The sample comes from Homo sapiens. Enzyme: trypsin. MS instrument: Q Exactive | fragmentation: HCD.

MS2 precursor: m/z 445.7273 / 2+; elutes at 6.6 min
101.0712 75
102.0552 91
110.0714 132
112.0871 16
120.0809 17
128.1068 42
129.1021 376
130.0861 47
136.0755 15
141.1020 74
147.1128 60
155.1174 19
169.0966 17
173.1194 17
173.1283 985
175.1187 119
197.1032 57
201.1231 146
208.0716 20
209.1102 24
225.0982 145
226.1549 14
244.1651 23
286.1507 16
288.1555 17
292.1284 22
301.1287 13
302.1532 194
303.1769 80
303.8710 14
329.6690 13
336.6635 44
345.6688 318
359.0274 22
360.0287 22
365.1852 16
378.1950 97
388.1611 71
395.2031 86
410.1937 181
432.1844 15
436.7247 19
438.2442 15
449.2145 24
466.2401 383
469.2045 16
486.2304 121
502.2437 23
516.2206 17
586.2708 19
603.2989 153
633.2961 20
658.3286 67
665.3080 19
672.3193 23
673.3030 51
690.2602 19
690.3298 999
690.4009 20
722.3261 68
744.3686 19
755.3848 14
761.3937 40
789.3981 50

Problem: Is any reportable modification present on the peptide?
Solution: None to report.

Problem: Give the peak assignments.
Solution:
mz,ion
175.1187,y1 +R
303.1769,y2 +Q
466.2401,y3 +Y
603.2989,y4 +H
302.1532,y4²⁺
690.3298,y5 +S
345.6688,y5²⁺
789.3981,y6 +V
395.2031,y6²⁺
201.1231,b2 +TV
288.1555,b3 +S
286.1507,y2-NH3
449.2145,y3-NH3
586.2708,y4-NH3
672.3193,y5-H2O
673.3030,y5-NH3
336.6635,y5-H2O²⁺
173.1283,a2
436.7247,precursor-H2O²⁺
197.1032,int(SH-CO)
225.0982,int(SH)
292.1284,int(YQ)
301.1287,int(HY)
388.1611,int(SHY)
516.2206,int(SHYQ)
101.0712,Imm-Q
110.0714,Imm-H
112.0871,Imm-R-NH3
136.0755,Imm-Y

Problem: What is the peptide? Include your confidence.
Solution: TVSHYQR - near certain, 99%

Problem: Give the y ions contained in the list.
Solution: y1, y2, y3, y4, y5 and y6.

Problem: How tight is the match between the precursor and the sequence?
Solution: The deviation from the calculated m/z of 445.7276 is -0.6 ppm.

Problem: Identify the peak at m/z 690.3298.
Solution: The peak at m/z 690.3298 belongs to y5, i.e. the last 5 residues (SHYQR), charge 1+.

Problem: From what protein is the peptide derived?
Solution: Myomesin-1 (MYOM1, P52179), residues 25 to 31.